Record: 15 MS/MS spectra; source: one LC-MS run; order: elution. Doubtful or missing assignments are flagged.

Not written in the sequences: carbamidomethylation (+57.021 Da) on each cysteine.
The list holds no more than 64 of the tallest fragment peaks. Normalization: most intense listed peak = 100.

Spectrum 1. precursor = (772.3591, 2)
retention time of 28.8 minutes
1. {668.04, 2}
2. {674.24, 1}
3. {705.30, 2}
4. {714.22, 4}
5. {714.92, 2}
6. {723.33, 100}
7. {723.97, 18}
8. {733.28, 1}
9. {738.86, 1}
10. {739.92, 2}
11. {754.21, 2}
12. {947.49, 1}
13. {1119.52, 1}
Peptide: (ac)-S(ph)SKTASTNSIAQAR, 40% / (ac)-SS(ph)KTASTNSIAQAR, 15%
Fragment ions (first sequence): 723.33 precursor-H3PO4++

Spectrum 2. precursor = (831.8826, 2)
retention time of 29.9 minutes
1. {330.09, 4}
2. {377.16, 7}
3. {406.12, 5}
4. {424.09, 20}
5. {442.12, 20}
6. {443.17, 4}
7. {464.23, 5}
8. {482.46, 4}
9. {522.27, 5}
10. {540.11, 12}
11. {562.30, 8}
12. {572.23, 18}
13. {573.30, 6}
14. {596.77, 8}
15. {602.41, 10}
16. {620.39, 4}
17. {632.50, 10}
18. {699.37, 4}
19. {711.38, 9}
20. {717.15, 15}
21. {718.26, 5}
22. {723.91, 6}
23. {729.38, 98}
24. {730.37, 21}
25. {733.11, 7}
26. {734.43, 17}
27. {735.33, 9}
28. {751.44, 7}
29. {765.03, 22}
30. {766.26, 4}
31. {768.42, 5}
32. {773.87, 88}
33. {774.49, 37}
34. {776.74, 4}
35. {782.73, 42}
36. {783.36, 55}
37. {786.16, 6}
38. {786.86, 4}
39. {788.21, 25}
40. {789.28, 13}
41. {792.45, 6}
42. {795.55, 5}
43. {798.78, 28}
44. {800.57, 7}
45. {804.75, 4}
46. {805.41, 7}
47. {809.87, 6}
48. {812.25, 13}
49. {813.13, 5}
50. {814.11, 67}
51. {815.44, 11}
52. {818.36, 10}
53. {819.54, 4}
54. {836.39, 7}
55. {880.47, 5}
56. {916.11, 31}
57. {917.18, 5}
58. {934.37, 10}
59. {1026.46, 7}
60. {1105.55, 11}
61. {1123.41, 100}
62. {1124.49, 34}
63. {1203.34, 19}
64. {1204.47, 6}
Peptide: TPSSS(ph)PPVTPPASETK, 55% / TPS(ph)SSPPVTPPASETK, 20% / T(ph)PSSSPPVTPPASETK, 20%
Fragment ions (first sequence): 377.16 y3+, 464.23 y4+, 632.50 y6+, 729.38 y7+, 1026.46 y10+, 1123.41 y11+, 562.30 y11++, 540.11 b5+, 734.43 b7+, 934.37 b9+, 711.38 y7-H2O+, 1105.55 y11-H2O+, 596.77 y12-H3PO4++, 442.12 b5-H3PO4+, 522.27 b5-H2O+, 836.39 b9-H3PO4+, 805.41 a8+, 783.36 precursor-H3PO4++, 443.17 b5-H3PO4+ M+1, 730.37 y7+ M+1, 1124.49 y11+ M+1

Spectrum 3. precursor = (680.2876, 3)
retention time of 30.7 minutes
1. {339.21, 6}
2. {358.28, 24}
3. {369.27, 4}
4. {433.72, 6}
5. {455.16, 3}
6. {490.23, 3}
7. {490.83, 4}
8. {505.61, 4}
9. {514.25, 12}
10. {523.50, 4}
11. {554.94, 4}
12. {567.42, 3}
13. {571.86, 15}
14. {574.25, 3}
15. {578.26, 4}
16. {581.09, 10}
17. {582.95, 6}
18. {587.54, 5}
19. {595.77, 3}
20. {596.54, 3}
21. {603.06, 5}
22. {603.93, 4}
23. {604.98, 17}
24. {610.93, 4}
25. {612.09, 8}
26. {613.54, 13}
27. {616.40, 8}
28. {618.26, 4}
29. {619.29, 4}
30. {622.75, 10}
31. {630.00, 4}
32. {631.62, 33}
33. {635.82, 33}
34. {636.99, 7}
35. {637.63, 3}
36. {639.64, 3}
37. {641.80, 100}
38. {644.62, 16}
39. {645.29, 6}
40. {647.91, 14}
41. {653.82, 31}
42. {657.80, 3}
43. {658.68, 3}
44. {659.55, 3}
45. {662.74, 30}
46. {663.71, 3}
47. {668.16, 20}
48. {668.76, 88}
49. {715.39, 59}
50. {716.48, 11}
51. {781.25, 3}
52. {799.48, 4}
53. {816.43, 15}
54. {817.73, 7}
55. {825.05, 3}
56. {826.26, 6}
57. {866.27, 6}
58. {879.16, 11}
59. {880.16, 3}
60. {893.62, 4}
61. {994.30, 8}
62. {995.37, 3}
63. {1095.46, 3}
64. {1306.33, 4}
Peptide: SS(ph)STRS(ph)IDTQTPSVQER, 15% / S(ph)S(ph)STRSIDTQTPSVQER, 15% / SS(ph)S(ph)TRSIDTQTPSVQER, 10% / S(ph)SSTRS(ph)IDTQTPSVQER, 10%
Fragment ions (first sequence): 618.26 y5+, 715.39 y6+, 358.28 y6++, 816.43 y7+, 523.50 y9++, 879.16 b7+, 994.30 b8+, 1095.46 b9+, 662.74 b11++, 571.86 y10-H2O++, 668.16 b6-H3PO4+, 781.25 b7-H3PO4+, 613.54 b11-H3PO4++, 653.82 b11-H2O++, 514.25 y4-NH3+ or y9-H2O++, 581.09 y10++ or b5-H2O+, 647.91 precursor-H3PO4+++, 716.48 y6+ M+1, 880.16 b7+ M+1, 995.37 b8+ M+1

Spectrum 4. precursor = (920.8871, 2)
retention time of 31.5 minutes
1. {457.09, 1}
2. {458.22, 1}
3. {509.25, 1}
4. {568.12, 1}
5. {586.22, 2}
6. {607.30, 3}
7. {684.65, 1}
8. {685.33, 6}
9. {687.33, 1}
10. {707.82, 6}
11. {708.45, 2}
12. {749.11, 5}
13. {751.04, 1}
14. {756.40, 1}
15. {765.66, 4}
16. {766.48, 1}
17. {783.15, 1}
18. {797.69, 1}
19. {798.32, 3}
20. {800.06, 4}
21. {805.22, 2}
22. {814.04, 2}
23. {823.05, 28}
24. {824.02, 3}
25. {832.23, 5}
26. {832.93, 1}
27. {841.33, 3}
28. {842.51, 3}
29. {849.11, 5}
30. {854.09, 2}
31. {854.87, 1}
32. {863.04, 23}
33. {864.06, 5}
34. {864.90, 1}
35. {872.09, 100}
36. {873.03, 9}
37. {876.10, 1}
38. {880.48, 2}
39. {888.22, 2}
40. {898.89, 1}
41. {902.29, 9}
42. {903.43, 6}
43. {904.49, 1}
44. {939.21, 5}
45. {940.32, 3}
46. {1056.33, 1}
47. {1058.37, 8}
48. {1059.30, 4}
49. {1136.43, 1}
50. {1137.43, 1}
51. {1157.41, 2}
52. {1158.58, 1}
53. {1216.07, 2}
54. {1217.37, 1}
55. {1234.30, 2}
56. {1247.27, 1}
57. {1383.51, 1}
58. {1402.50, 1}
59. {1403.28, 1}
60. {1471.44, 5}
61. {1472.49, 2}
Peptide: SGS(ph)DAGEVRPPTPAS(ph)PR, 85% / S(ph)GSDAGEVRPPTPAS(ph)PR, 10%
Fragment ions (first sequence): 607.30 y5+, 902.29 y8+, 1058.37 y9+, 707.82 y13++, 939.21 b9+, 457.09 b6-H3PO4+, 685.33 b8-H3PO4+, 841.33 b9-H3PO4+, 1136.43 b12-H3PO4+, 1471.44 b15-H3PO4+, 872.09 precursor-H3PO4++, 903.43 y8+ M+1, 940.32 b9+ M+1, 1059.30 y9+ M+1, 1472.49 b15-H3PO4+ M+1

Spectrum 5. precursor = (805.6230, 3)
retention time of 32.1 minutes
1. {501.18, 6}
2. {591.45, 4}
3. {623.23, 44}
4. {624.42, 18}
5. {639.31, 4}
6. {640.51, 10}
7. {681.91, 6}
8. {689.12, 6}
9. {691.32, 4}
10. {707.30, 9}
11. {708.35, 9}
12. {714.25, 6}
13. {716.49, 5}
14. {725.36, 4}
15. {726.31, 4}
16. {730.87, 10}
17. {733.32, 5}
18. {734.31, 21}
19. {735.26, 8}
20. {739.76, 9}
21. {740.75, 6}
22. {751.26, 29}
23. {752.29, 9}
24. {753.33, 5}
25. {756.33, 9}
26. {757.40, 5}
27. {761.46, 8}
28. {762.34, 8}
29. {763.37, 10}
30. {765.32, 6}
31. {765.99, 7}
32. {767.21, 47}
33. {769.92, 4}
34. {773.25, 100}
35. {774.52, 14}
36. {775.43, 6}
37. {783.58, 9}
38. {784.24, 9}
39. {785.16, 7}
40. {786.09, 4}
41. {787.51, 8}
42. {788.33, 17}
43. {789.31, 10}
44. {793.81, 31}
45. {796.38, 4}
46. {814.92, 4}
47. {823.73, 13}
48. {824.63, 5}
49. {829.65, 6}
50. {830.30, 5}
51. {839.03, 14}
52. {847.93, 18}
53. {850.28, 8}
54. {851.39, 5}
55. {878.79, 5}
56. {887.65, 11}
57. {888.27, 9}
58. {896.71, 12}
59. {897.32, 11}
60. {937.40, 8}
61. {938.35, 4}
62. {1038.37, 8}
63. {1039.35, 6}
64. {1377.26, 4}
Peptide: YGGDS(ph)DHPS(ph)DGETSVQPMM(ox)TK, 75% / Y(ph)GGDS(ph)DHPSDGETSVQPMM(ox)TK, 5% / Y(ph)GGDS(ph)DHPSDGETSVQPM(ox)MTK, 5%
Fragment ions (first sequence): 623.23 y5+, 751.26 y6+, 850.28 y7+, 937.40 y8+, 1038.37 y9+, 1377.26 b12+, 689.12 b12++, 739.76 b13++, 733.32 y6-H2O+, 714.25 b7-H3PO4+, 640.51 b12-H3PO4++, 730.87 b13-H2O++, 823.73 b15-H2O++, 847.93 b16-H3PO4++, 734.31 b14-H3PO4++ or y6-NH3+, 783.58 b14++ or b15-H3PO4++, 793.81 y14-NH3++ or y14-H2O++, 896.71 b16++ or b17-H3PO4++, 773.25 precursor-H3PO4+++, 624.42 y5+ M+1, 752.29 y6+ M+1, 851.39 y7+ M+1, 938.35 y8+ M+1, 1039.35 y9+ M+1

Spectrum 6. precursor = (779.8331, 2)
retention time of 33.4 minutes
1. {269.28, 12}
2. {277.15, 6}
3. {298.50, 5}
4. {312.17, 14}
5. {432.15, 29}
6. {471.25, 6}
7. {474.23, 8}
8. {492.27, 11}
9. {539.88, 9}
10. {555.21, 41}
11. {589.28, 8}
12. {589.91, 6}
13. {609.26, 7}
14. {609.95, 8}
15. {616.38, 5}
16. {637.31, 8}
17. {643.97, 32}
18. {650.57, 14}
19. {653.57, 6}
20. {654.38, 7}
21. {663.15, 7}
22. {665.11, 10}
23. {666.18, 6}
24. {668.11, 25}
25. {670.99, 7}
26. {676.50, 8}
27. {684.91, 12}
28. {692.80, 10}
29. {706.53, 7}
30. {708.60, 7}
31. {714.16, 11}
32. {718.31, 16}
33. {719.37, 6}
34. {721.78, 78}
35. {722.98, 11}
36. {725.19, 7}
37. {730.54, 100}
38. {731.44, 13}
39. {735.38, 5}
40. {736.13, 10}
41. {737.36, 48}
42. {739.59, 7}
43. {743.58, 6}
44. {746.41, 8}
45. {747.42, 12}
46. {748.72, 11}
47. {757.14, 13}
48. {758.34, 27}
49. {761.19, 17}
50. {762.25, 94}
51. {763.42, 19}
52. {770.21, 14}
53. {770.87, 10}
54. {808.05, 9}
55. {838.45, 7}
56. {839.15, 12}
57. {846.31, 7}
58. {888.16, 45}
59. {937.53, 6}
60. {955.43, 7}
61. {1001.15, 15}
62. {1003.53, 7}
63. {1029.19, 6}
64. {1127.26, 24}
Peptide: SSS(ph)SEILGGNDPTSK, 65% / SSSS(ph)EILGGNDPTSK, 15% / S(ph)SSSEILGGNDPTSK, 5% / SS(ph)SSEILGGNDPTSK, 5%
Fragment ions (first sequence): 432.15 y4+, 718.31 y7+, 888.16 y9+, 1001.15 y10+, 609.26 y12++, 692.80 y13++, 736.13 y14++, 670.99 b6+, 1127.26 b11+, 757.14 y8-H2O+, 492.27 y10-H2O++, 643.97 y13-H3PO4++, 539.88 b5-H2O+, 1029.19 b11-H3PO4+, 730.54 precursor-H3PO4++, 770.87 precursor-H2O++, 719.37 y7+ M+1

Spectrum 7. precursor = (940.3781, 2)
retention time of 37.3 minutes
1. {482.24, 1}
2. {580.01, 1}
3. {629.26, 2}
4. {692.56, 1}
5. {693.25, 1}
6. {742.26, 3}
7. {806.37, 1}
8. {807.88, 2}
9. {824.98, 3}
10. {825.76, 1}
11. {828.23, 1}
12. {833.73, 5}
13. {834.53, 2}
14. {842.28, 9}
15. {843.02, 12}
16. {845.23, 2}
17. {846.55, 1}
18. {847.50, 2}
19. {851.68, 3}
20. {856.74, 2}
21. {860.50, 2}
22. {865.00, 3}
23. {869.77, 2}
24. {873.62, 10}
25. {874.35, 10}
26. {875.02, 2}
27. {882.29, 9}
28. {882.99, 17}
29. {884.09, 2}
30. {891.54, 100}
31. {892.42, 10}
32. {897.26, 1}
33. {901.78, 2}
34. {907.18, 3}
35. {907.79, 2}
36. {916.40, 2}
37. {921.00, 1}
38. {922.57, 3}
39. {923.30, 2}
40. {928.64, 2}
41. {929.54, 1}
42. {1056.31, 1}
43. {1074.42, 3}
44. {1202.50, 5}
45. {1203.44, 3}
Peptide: S(ph)TES(ph)IKSAASETYMSK, 65% / S(ph)T(ph)ESIKSAASETYMSK, 15% / ST(ph)ES(ph)IKSAASETYMSK, 5%
Fragment ions (first sequence): 1074.42 y10+, 1202.50 y11+, 891.54 precursor-H3PO4++, 1203.44 y11+ M+1

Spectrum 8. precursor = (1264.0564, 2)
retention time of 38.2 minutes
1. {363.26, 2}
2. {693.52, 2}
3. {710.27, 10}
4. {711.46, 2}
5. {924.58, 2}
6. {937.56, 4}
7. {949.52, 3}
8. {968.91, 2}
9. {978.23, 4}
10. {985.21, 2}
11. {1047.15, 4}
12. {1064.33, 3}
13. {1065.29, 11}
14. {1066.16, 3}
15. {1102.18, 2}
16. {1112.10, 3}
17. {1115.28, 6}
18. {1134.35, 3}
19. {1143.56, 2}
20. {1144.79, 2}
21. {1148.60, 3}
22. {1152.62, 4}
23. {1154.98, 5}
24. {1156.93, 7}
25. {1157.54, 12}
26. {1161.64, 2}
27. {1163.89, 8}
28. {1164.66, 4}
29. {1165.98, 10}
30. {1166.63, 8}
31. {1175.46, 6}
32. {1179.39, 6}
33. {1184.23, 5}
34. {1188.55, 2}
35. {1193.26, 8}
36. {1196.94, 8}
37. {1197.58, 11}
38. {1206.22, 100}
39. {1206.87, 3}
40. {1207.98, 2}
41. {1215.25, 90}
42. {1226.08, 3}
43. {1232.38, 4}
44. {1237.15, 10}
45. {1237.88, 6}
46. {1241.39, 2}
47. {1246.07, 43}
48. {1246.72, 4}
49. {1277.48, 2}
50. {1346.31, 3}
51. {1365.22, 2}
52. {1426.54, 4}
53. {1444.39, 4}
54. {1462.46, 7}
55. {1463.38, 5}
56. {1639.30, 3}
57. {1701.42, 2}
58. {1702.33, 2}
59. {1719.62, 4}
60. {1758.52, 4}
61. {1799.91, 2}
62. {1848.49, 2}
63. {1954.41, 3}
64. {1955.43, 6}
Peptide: LSSLTAPVGEKS(ph)PDSTS(ph)PSYSTR, 75% / LSSLTAPVGEKS(ph)PDS(ph)TSPSYSTR, 10% / LSSLTAPVGEKS(ph)PDST(ph)SPSYSTR, 5%
Fragment ions (first sequence): 363.26 y3+, 710.27 y6+, 978.23 y8+, 1065.29 y9+, 1277.48 y11+, 1444.39 y12+, 1758.52 y15+, 1163.89 y21++, 1462.46 b14+, 1179.39 y11-H3PO4+, 1346.31 y12-H3PO4+, 1426.54 y12-H2O+, 937.56 b10-H2O+, 1152.62 b12-H3PO4+, 1232.38 b12-H2O+, 1719.62 b17-H3PO4+, 1215.25 precursor-H3PO4++, 711.46 y6+ M+1, 1066.16 y9+ M+1, 1463.38 b14+ M+1

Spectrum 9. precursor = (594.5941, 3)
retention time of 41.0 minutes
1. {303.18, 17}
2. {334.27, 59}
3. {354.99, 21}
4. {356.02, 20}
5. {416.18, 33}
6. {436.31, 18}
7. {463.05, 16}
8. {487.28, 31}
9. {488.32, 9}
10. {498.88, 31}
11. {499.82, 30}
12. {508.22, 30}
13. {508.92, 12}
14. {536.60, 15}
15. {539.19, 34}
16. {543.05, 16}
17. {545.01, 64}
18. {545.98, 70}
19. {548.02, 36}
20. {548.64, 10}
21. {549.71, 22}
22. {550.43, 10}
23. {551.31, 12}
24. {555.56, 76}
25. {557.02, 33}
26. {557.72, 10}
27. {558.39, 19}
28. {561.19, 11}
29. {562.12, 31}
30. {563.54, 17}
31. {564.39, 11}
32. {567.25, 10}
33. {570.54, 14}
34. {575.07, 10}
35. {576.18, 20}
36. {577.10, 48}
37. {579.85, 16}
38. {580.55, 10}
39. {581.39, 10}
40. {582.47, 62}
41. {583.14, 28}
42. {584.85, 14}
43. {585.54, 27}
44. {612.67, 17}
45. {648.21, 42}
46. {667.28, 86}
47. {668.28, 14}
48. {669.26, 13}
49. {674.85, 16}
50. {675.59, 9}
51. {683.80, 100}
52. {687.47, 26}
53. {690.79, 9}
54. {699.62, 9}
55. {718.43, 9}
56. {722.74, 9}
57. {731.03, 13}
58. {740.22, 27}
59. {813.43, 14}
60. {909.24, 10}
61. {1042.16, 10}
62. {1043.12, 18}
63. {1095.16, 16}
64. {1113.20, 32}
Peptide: EAGDS(ph)PNSASVEAALQR, 65% / EAGDSPNS(ph)ASVEAALQR, 30%
Fragment ions (first sequence): 303.18 y2+, 416.18 y3+, 487.28 y4+, 558.39 y5+, 687.47 y6+, 909.24 b9+, 498.88 b10++, 548.02 b11++, 612.67 b12++, 648.21 b13++, 683.80 b14++, 674.85 b14-H2O++, 539.19 b6-H3PO4+ or b11-H2O++, 740.22 b15++ or b8-H3PO4+, 562.12 precursor-H3PO4+++, 488.32 y4+ M+1

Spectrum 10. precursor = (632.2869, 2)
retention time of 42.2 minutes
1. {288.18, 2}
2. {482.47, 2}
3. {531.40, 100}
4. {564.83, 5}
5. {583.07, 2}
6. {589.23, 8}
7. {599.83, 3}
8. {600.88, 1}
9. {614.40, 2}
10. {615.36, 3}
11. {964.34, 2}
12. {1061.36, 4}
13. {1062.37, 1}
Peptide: MAPPIDDLS(ph)PK, 60%
Fragment ions: 1061.36 y9+, 531.40 y9++, 1062.37 y9+ M+1

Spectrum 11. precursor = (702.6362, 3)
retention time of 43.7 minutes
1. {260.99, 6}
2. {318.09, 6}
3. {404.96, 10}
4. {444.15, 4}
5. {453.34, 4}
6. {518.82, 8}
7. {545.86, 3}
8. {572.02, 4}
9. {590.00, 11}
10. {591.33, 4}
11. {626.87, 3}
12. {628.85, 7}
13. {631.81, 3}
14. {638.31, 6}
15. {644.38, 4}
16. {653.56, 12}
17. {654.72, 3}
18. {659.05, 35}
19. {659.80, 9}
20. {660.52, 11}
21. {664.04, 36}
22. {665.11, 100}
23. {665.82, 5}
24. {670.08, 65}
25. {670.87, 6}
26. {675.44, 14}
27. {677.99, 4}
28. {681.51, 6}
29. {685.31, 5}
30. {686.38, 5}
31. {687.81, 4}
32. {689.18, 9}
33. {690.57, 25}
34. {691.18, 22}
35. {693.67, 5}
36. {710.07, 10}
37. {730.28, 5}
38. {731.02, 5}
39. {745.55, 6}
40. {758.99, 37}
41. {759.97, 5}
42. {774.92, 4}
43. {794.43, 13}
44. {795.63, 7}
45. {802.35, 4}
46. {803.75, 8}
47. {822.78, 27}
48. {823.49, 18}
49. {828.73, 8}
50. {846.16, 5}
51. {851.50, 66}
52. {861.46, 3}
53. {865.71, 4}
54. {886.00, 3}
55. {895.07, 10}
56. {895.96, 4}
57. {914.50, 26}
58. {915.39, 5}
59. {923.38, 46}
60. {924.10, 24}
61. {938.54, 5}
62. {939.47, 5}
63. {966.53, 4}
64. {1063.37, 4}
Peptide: (ac)-AM(ox)GSGGAGS(ph)EQEDTVLFRR, 60% / (ac)-AM(ox)GSGGAGSEQEDT(ph)VLFRR, 35%
Fragment ions (first sequence): 690.57 y5+, 730.28 y11++, 758.99 y12++, 794.43 y13++, 822.78 y14++, 851.50 y15++, 895.07 y16++, 923.38 y17++, 665.11 y18+++, 260.99 b2+, 318.09 b3+, 404.96 b4+, 590.00 b7+, 710.07 y12-H3PO4++, 802.35 y15-H3PO4++, 914.50 y17-H2O++, 572.02 b7-H2O+, 659.80 b14-H3PO4++, 670.08 precursor-H3PO4+++

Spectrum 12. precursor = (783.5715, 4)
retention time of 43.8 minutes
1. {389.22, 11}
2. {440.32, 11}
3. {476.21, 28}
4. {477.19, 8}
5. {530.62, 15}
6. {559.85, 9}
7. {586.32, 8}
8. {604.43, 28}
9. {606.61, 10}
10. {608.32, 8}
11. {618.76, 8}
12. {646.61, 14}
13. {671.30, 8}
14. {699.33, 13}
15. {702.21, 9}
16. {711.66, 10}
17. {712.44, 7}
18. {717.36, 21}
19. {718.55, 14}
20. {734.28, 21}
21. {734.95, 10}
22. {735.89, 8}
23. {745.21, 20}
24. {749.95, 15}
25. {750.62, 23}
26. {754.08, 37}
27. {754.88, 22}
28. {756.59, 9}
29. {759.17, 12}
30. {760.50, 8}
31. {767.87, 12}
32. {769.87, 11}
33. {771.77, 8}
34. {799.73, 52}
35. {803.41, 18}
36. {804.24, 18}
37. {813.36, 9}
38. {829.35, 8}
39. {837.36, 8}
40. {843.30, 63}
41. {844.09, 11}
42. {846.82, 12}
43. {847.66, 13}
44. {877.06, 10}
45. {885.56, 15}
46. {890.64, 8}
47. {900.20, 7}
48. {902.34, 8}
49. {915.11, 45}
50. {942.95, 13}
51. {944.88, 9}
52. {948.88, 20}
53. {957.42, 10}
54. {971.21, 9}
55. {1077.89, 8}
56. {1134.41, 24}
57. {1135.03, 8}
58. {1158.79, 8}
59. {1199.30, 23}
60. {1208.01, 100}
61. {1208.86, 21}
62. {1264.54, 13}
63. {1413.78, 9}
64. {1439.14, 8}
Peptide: MLAES(ph)DDS(ph)GDEESVSQTDKTELQSTLR, 55% / MLAES(ph)DDSGDEES(ph)VSQTDKTELQSTLR, 15% / MLAESDDS(ph)GDEES(ph)VSQTDKTELQSTLR, 15%
Fragment ions (first sequence): 389.22 y3+, 476.21 y4+, 604.43 y5+, 717.36 y6+, 754.08 y13++, 803.41 y14++, 846.82 y15++, 1439.14 b12+, 813.36 b14++, 971.21 b17++, 1208.01 b21++, 1264.54 b22++, 586.32 y5-H2O+, 829.35 y7-NH3+, 902.34 y16-H2O++, 671.30 b12-H3PO4++, 1134.41 b20-H2O++, 1158.79 b21-H3PO4++, 699.33 y6-H2O+ or a6+, 759.17 precursor-H3PO4++++, 477.19 y4+ M+1

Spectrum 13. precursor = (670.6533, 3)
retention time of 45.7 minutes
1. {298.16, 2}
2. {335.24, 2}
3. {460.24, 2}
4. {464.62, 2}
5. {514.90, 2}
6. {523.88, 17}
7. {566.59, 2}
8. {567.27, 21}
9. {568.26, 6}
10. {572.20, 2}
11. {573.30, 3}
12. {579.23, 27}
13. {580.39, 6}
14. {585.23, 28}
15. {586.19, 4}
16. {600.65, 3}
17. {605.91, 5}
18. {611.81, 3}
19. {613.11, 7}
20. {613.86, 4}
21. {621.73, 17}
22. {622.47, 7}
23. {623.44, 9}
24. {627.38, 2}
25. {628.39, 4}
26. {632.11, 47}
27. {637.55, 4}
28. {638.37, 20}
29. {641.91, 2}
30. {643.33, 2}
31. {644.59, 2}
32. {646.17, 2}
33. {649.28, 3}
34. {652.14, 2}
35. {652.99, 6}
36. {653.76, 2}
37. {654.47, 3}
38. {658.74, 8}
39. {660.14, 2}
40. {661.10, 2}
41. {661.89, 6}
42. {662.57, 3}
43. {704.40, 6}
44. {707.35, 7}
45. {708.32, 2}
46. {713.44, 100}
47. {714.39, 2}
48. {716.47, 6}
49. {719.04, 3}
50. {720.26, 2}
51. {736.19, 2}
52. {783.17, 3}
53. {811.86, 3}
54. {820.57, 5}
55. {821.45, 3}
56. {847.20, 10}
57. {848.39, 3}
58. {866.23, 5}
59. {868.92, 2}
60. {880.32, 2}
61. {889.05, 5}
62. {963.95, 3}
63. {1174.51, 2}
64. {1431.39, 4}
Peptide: TPEASVPTT(ph)PELQPFTSK, 80% / TPEASVPT(ph)TPELQPFTSK, 10%
Fragment ions (first sequence): 579.23 y5+, 707.35 y6+, 820.57 y7+, 523.88 y9++, 713.44 y12++, 585.23 b6+, 783.17 b8+, 889.05 b16++, 567.27 b6-H2O+, 643.33 b12-H2O++, 638.37 precursor-H3PO4+++, 568.26 b6-H2O+ M+1, 580.39 y5+ M+1, 586.19 b6+ M+1, 708.32 y6+ M+1, 821.45 y7+ M+1

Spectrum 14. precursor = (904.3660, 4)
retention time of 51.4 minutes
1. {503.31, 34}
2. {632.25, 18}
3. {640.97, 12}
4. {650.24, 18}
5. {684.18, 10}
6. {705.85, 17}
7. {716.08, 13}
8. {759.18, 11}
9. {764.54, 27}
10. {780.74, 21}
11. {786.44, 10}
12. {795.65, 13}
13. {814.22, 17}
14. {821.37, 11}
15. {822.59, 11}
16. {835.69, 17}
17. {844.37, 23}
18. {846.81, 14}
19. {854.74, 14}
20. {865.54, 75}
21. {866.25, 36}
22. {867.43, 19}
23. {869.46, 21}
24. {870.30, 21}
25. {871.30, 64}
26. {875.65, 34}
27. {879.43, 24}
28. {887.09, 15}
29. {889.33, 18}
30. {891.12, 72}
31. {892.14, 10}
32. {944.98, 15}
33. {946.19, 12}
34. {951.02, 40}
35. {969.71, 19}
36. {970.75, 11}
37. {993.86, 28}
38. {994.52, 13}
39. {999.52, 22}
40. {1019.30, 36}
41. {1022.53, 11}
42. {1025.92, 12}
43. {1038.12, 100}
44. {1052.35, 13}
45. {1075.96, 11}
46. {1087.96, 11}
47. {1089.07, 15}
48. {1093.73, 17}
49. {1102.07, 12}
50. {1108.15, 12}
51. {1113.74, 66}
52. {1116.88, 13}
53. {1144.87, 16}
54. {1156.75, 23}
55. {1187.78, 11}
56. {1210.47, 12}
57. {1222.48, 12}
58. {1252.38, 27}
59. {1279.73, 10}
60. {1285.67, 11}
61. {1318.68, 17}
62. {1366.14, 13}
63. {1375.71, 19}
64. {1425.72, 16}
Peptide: EQTGQMADHLEGLS(ph)S(ph)DDEETSTDITNFNLEK, 40% / EQTGQMADHLEGLS(ph)SDDEETS(ph)TDITNFNLEK, 10% / EQT(ph)GQMADHLEGLSS(ph)DDEETSTDITNFNLEK, 10% / EQT(ph)GQMADHLEGLS(ph)SDDEETSTDITNFNLEK, 5%
Fragment ions (first sequence): 503.31 y4+, 650.24 y5+, 764.54 y6+, 865.54 y7+, 1093.73 y9+, 1019.30 y17++, 705.85 b13++, 1052.35 b18++, 1116.88 b19++, 1375.71 b24++, 844.37 b8-NH3+, 1222.48 b11-H2O+

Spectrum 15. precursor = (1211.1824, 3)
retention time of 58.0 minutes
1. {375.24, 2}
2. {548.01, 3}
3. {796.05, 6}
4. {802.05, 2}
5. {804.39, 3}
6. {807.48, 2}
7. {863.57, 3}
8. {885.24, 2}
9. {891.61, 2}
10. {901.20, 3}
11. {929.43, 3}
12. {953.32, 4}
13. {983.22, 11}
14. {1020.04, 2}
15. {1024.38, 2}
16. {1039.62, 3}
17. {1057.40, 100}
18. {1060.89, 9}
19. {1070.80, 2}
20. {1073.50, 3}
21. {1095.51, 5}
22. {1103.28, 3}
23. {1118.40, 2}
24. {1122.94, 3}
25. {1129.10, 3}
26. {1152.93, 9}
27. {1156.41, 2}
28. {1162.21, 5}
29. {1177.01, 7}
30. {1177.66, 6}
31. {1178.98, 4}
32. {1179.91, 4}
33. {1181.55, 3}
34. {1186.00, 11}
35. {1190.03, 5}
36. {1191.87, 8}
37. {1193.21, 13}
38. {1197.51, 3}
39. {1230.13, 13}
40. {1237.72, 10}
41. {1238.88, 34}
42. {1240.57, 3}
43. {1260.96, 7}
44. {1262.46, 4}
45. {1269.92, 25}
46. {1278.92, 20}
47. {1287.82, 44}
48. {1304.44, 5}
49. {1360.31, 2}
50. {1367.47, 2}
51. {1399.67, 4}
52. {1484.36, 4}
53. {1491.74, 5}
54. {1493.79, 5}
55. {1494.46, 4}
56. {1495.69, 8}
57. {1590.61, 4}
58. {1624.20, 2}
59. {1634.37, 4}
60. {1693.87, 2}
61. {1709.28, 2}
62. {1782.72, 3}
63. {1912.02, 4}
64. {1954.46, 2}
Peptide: KVSGPDSSLDSS(ph)WS(ph)PTYSVMFGVPPGPTNEMSK, 25% / KVS(ph)GPDSSLDSSWS(ph)PTYSVMFGVPPGPTNEMSK, 20% / KVSGPDS(ph)SLDSSWS(ph)PTYSVMFGVPPGPTNEMSK, 15% / KVSGPDSS(ph)LDSSWS(ph)PTYSVMFGVPPGPTNEMSK, 15%
Fragment ions (first sequence): 863.57 y8+, 1057.40 y10+, 1491.74 y14+, 1590.61 y15+, 796.05 y15++, 1020.04 y19++, 1073.50 b11+, 1240.57 b12+, 1238.88 b22++, 1634.37 b30++, 1039.62 y10-H2O+, 1495.69 b14-H3PO4+, 1278.92 b23-H2O++, 1287.82 b24-H3PO4++ or b23++

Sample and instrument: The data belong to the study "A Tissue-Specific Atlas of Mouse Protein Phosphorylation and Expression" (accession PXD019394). Origin (species): Mus musculus. Sample conditions: run type: fraction series; material: testis; extract: phosphopeptides, SCX-IMAC enrichment; fraction: 4. Cleavage enzyme: trypsin. Peptides were fragmented with CID and the spectra were recorded on LTQ Orbitrap. Fragments were measured at unit resolution, so match them within 0.5 m/z.